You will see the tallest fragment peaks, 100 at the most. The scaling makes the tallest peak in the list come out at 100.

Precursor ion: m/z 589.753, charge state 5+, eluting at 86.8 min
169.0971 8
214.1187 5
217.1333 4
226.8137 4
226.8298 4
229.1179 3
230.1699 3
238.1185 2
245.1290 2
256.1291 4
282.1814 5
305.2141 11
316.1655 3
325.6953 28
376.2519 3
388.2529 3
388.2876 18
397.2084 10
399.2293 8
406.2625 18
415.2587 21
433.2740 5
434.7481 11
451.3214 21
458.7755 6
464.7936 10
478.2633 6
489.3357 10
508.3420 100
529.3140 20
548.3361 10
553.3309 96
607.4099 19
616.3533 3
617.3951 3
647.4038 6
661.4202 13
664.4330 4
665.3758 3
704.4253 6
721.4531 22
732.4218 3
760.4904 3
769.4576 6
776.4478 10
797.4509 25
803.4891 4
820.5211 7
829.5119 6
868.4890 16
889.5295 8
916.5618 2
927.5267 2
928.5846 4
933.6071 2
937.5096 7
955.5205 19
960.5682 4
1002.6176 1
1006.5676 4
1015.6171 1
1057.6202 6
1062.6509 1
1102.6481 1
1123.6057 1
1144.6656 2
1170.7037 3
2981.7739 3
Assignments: y1 +K(+304.21) (451.3214), y2 +G (508.3420), y3 +V (607.4099), y4 +N (721.4531), y5 +V (820.5211), y6 +I (933.6071), y7 +E (1062.6509), b1 +(+304.21)-T (406.2625), b2 +F (553.3309), b4 +PF (797.4509), b5 +A (868.4890), b6 +S (955.5205), b8 +PA (1123.6057), b13++ (1006.5676), y4-NH3 (704.4253), y5-NH3 (803.4891), b6-H2O (937.5096), a4 (769.4576), a6 (927.5267), internal PA (169.0971), internal VN (214.1187), internal FP-CO (217.1333), internal LD (229.1179), internal ASP-H2O (238.1185), internal FP (245.1290), internal ASP (256.1291), internal PAL (282.1814), internal PFA (316.1655), internal PALD (397.2084), internal DK(+304.21) (548.3361), internal DK(+304.21)V (647.4038), internal LDK(+304.21) (661.4202), internal LDK(+304.21)V (760.4904), internal DK(+304.21)VE (776.4478), internal PALDK(+304.21) (829.5119), internal PALDK(+304.21)V (928.5846), cleaved tag (305.2141)
Ranked matches:
1) (+304.21)-TFPFASPALDK(+304.21)VEIVNVGK(+304.21) | fair, 65%
2) (+304.21)-TFPFASPALDK(+304.21)VELVNVGK(+304.21) | speculative, 35%
These differ only by I and L, which have the same mass.

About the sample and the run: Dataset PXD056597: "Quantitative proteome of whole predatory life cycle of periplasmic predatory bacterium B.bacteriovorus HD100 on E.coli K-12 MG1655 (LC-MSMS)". The sample was obtained from Bdellovibrio bacteriovorus HD100. Sample details: strain: HD100 and K-12 MG1655; material: cell pellet; genotype: wild type; medium: Ca/HEPES buffer. The proteins underwent trypsin digestion. The peptides were measured on Orbitrap Fusion Lumos.